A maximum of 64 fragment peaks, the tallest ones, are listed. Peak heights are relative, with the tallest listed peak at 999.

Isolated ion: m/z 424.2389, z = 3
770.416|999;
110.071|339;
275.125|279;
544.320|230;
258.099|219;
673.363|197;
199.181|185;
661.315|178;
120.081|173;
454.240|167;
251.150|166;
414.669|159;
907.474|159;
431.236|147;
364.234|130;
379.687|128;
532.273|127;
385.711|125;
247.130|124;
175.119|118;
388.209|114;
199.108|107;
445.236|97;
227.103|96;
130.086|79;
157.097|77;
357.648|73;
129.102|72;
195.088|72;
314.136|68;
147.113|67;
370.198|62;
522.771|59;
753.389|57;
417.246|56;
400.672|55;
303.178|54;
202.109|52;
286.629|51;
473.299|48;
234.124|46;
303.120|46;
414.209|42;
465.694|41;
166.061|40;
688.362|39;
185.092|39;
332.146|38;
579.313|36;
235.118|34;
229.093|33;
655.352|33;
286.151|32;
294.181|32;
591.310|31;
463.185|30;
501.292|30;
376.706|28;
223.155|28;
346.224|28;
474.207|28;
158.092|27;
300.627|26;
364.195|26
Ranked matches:
* LLHHPEIQQR	almost certain
Error: +0.5 ppm | Matched intensity: 66% | Backbone bonds with an ion: 9 of 9 | Protein: Steroid 21-hydroxylase (CYP21A2, P08686) | Location: 308-317 | Organism: Homo sapiens | Precursor neutral mass: 1269.695 Da | Residues whose order the peaks leave open: none
Fragment matches: 110.071 [immonium H], 158.092 [y1-NH3], 175.119 [y1], 199.108 [int. PE-CO], 199.181 [a2], 227.103 [int. PE], 235.118 [int. HP], 247.130 [int. HH-CO], 251.150 [b4^2], 275.125 [int. HH], 286.151 [y2-NH3], 303.178 [y2], 346.224 [b3-H2O], 364.195 [b6^2], 364.234 [b3], 376.706 [y6-H2O^2], 385.711 [y6^2], 388.209 [int. LHH], 414.209 [y3-NH3], 431.236 [y3], 445.236 [y7-H2O^2], 454.240 [y7^2], 473.299 [a4], 501.292 [b4], 522.771 [y8^2], 544.320 [y4], 579.313 [y9^2], 655.352 [y5-H2O], 673.363 [y5], 753.389 [y6-NH3], 770.416 [y6], 907.474 [y7]

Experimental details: Sample organism: Homo sapiens. Sample details: clinical group: histologically normal; time: adult; material: adrenal gland; extract: SDS-PAGE gel protein fractionation; method: gel fractionation, LTQ Orbitrap Elite; fraction: 14. Dissociation method: HCD.